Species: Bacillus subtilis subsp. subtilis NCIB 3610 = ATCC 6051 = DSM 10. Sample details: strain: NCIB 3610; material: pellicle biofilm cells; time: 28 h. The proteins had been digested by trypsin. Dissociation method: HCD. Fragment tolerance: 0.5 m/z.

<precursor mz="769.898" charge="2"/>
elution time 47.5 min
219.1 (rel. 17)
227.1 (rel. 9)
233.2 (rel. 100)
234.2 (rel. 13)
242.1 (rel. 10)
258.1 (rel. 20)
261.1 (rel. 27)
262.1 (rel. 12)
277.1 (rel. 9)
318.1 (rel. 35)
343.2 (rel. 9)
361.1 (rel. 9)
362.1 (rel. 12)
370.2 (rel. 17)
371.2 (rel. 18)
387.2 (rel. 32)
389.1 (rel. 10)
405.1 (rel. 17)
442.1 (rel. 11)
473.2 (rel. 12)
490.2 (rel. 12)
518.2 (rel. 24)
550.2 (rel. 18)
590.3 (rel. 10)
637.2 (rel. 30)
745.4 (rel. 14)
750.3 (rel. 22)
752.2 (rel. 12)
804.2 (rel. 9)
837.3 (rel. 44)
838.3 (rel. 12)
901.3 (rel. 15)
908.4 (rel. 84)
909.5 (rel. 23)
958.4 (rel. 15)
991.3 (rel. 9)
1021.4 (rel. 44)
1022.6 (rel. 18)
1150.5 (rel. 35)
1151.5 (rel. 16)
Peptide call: FIGAEIASLSYPDR, probability 0.99
Modified residues: none
Intensity explained: 71%
Bonds covered: 10 of 13
From protein: Polyketide biosynthesis malonyl-ACP decarboxylase PksF (pksF, P40804)
Position in protein: 52-65
Taxon: Bacillus subtilis
Neutral mass: 1537.781 Da
Order taken from the database: F1-I2, P12-R14
Peak annotations: a2 233.2, b2 261.1, b3 318.1, a4 361.1, y3-NH3 370.2, b4-H2O 371.2, y3 387.2, b4 389.1, a5 490.2, b5 518.2, y4 550.2, y5 637.2, y6 750.3, y7 837.3, y7 iso1 838.3, y8 908.4, y8 iso1 909.5, y9 1021.4, y10 1150.5, y10 iso1 1151.5